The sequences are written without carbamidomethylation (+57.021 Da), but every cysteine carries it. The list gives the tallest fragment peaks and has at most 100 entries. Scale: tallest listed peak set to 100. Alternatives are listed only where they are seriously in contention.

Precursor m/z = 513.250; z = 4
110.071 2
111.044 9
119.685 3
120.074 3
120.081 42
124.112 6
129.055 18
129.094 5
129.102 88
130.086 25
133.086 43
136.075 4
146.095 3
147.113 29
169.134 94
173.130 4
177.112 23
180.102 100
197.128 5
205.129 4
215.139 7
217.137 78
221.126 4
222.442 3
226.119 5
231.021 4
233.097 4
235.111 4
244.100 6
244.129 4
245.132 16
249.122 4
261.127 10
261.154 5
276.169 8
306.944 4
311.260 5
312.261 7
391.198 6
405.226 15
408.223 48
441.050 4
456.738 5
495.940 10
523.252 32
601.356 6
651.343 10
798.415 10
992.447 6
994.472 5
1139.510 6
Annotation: 120.081 Imm-F | 129.102 y1-H2O | 130.086 y1-NH3 | 147.113 y1 | 217.137 a2 | 244.129 y2-NH3 | 245.132 b2 | 261.154 y2 | 391.198 y3-NH3 | 405.226 internal-TFR | 408.223 y3 | 523.252 y4 | 651.343 y5 | 798.415 y6 | 994.472 b8
Likeliest peptide: IMTFRPTM(+15.99)EEFKDFNK
Posterior probability: 65%
Runners-up: IM(+15.99)TFRPTMEEFKDFNK (prob. 30%)
Protein match: Lysine-specific demethylase 4B (KDM4B, O94953)
Protein positions: 15-30
Species: Homo sapiens

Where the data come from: The specimen is from Homo sapiens. The proteins had been digested by trypsin. Fragmentation used: HCD.